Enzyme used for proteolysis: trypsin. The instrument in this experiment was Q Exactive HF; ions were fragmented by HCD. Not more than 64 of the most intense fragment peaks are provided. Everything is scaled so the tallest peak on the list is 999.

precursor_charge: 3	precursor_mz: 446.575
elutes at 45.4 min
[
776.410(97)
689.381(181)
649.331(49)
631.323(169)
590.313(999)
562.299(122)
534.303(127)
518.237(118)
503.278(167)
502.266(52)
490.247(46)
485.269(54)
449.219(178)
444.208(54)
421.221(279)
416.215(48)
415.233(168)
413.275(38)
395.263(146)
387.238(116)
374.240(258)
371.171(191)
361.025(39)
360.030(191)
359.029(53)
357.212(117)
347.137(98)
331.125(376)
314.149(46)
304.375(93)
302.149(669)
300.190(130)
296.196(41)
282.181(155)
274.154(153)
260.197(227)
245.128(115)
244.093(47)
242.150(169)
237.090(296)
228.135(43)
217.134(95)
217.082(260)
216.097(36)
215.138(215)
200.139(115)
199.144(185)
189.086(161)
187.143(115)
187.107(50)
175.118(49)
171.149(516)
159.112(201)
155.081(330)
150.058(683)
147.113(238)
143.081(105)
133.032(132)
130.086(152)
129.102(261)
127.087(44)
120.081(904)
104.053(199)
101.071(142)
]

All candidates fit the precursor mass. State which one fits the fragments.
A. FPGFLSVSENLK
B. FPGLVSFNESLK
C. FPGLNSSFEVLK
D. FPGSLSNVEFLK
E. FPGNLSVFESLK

A, i.e. FPGFLSVSENLK. b and y ions matched: 12 for A, 6 for B, 5 for C, 5 for D and 4 for E.

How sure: firm, 99%
Ion assignments: y5 = 590.313, Imm-F = 120.081, b3 = 302.149, internal-SEN = 331.125, internal-PG = 155.081, a4 = 421.221, y1-H2O = 129.102, internal-SE = 217.082, y3 = 374.240, y1 = 147.113, y2 = 260.197, internal-SV-CO = 159.112, y6 = 689.381, b4 = 449.219, b6-H2O = 631.323, internal-PGFL = 415.233, y4 = 503.278, internal-SE-CO = 189.086, internal-LSV-H2O = 282.181, a3 = 274.154, y1-NH3 = 130.086, internal-LSV = 300.190, a5 = 534.303, b5 = 562.299, y3-NH3 = 357.212, b2 = 245.128, internal-NL-CO = 200.139, y7 = 776.410, a2 = 217.134, y4-H2O = 485.269, internal-SENL = 444.208, internal-PGFLS = 502.266, internal-SV = 187.107, b6 = 649.331, internal-EN = 244.093, internal-PG-CO = 127.087, internal-NL = 228.135, internal-EN-CO = 216.097